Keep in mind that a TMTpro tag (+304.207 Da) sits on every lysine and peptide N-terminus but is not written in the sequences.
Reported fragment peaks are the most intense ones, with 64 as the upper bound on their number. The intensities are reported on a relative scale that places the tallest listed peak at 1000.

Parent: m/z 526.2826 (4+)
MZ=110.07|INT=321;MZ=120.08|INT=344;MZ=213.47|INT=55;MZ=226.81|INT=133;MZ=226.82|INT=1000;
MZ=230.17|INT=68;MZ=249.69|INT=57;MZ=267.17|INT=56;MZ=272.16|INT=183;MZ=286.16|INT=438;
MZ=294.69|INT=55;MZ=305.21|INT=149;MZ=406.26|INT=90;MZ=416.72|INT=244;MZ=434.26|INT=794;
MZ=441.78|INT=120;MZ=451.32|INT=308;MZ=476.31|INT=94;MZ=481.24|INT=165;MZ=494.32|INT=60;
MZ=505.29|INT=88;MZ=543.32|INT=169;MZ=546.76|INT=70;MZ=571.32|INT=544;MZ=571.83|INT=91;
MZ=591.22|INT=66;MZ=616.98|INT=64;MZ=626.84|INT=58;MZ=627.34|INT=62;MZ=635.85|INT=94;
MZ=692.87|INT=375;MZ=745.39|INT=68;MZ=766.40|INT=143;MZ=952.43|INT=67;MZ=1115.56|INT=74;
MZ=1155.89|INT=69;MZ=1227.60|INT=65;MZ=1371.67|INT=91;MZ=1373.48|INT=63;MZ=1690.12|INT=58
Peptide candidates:
1. EHFNEMQAGFRK | almost certain
PTMs: only the fixed ones | Formula: C81[13C]14H146N22[15N]4O25S | Calculated mass: 2101.1024 Da | Precursor error: -0.5 ppm | Share of listed intensity explained: 63% | Cleavages seen: 9 of 11 | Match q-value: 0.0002 | From protein: Uncharacterized protein (Bd0334, Q6MQW8) | Measured neutral mass: 2101.101 Da
Identified fragments: 434.26 is b1 | 571.32 is b2 | 286.16 is b2^2+ | 692.87 is y9^2+ | 120.08 is immonium F | 110.07 is immonium H | 451.32 is y1 | 416.72 is b4^2+ | 543.32 is a2 | 481.24 is b5^2+ | 305.21 is cleaved tag | 766.40 is y10^2+ | 441.78 is y5^2+ | 635.85 is y8^2+ | 406.26 is y4^2+ | 546.76 is b6^2+ | 627.34 is y8-H2O^2+ iso1 | 626.84 is y8-H2O^2+

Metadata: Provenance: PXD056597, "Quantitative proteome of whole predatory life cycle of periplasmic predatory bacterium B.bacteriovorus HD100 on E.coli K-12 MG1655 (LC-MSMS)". The sample is from Bdellovibrio bacteriovorus HD100. The digestion used trypsin. The instrument in this experiment was Orbitrap Fusion Lumos.